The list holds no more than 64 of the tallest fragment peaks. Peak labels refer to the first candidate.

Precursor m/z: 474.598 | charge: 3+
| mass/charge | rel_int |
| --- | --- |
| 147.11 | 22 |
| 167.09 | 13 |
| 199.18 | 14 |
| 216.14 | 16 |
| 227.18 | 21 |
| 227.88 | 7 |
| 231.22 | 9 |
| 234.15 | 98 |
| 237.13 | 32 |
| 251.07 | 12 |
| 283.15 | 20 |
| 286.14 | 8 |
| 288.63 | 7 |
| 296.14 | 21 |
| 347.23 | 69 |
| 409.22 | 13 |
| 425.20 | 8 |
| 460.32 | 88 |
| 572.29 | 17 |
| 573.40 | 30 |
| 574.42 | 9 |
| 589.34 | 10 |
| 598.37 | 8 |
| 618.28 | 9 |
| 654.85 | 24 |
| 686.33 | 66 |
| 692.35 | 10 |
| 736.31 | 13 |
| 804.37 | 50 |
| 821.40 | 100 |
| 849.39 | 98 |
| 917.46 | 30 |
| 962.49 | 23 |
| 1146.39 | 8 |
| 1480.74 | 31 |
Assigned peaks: 147.11 = y1 +K, 234.15 = y2 +S, 347.23 = y3 +L, 460.32 = y4 +I, 573.40 = y5 +L, 654.85 = y10^2, 409.22 = b3 +ITH(cam), 572.29 = b4 +Y, 686.33 = b5 +N, 849.39 = b6 +Y, 425.20 = b6^2, 962.49 = b7 +L, 216.14 = y2-H2O, 821.40 = a6, 199.18 = LI-CO internal, 227.18 = LI internal, 296.14 = TH(cam) internal
Matches:
1. ITH(cam)YNYLILSK (50%)
2. (cam)-ITHYNYLILSK (25%)

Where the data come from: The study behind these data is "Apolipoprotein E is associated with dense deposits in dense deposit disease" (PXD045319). Organism: Homo sapiens. Protein cleavage by trypsin.